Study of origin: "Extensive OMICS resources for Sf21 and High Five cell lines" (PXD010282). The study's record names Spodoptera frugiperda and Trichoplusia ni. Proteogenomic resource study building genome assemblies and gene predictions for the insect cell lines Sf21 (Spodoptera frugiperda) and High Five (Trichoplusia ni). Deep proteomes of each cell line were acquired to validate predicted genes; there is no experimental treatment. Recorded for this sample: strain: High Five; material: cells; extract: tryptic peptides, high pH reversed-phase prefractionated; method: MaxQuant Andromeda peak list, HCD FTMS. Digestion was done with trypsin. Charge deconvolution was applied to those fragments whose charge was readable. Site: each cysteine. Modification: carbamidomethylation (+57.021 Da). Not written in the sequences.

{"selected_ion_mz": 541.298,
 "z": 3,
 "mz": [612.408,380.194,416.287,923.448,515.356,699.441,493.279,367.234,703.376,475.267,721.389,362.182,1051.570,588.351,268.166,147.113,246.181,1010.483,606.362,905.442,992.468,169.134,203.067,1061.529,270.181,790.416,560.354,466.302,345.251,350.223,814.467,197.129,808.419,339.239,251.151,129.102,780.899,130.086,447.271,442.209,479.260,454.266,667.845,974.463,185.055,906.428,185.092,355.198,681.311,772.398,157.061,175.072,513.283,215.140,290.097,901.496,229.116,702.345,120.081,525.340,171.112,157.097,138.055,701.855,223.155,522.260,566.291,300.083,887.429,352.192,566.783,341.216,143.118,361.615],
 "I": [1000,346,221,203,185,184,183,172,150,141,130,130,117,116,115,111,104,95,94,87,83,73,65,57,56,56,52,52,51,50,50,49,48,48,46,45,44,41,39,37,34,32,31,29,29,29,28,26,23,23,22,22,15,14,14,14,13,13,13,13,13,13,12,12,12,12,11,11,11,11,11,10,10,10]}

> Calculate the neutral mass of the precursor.
Evaluating 3 × (m/z − 1.00728) gives 1620.872 Da.

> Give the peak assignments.
y1 +K 147.113, y2 +V 246.181, y3 +V 345.251, y4 +A 416.287, y5 +V 515.356, y6 +P 612.408, y7 +S 699.441, y7^2+ 350.223, y8 +D 814.467, y9 +S 901.496, b3 +ELH 380.194, b4 +I 493.279, b5 +L 606.362, b6 +D 721.389, b7 +S 808.419, b8 +D 923.448, b9 +S 1010.483, y1-H2O 129.102, y1-NH3 130.086, y7-H2O^2+ 341.216, b3-H2O 362.182, b4-H2O 475.267, b5-H2O 588.351, b6-H2O 703.376, b7-H2O 790.416, b8-H2O 905.442, b9-H2O 992.468, a2 215.140, VA-CO internal 143.118, SP-CO internal 157.097, PV-CO internal 169.134, VA internal 171.112, DS-CO internal 175.072, DS-H2O internal 185.055, SP internal 185.092, PV internal 197.129, DS internal 203.067, LH-CO internal 223.155, LD internal 229.116, LH internal 251.151, PVA internal 268.166, VAV internal 270.181, SDS internal 290.097, SPVA internal 355.198, PVAV internal 367.234, PVAVV internal 466.302, HILD internal 479.260

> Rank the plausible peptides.
ELHILDSDSPVAVVK
ID confidence: secure

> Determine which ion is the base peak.
Ion y6 is the peak at m/z 612.408: the last 6 residues (PVAVVK), charge 1+.